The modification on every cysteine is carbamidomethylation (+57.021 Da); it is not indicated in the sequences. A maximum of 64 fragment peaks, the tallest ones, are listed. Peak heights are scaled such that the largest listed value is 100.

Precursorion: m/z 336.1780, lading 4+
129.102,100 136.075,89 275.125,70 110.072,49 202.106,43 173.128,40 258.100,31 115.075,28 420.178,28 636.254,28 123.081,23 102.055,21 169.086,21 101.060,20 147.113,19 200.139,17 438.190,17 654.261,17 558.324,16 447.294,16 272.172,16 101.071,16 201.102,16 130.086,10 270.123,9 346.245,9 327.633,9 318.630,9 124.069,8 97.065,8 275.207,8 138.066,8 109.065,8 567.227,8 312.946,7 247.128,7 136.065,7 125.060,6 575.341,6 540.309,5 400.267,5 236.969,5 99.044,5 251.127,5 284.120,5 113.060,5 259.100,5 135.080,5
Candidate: HHYESLQTAKK
Reliability: almost certain, 99%
Lower-ranked matches: none
Mods: none
Molecular formula: C59H92N18O18
Calculated mass: 1340.6837 Da
Matched intensity: 64%
Backbone bonds with an ion: 9 of 10
Neutral mass: 1340.683 Da
Fragment matches: 101.071 is immonium Q, 102.055 is immonium E, 110.072 is immonium H, 129.102 is y1-H2O, 130.086 is y1-NH3, 136.075 is immonium Y, 138.066 is b2++, 147.113 is y1, 200.139 is int. AK, 247.128 is a2, 275.125 is b2, 275.207 is y2, 284.120 is b4++, 318.630 is b5-H2O++, 327.633 is b5++, 346.245 is y3, 420.178 is b3-H2O, 438.190 is b3, 447.294 is y4, 558.324 is y5-NH3, 567.227 is b4, 575.341 is y5, 636.254 is b5-H2O, 654.261 is b5

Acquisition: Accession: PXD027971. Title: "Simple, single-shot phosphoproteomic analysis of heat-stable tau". The study covers Macaca mulatta and Rattus norvegicus. The sample: material: dorsolateral prefrontal cortex; time: 28.6 years of age; age group: aged; extract: heat-stable fraction, TiO2 phosphopeptide enrichment. Protease for the digest: trypsin. The measurements were made on Q Exactive.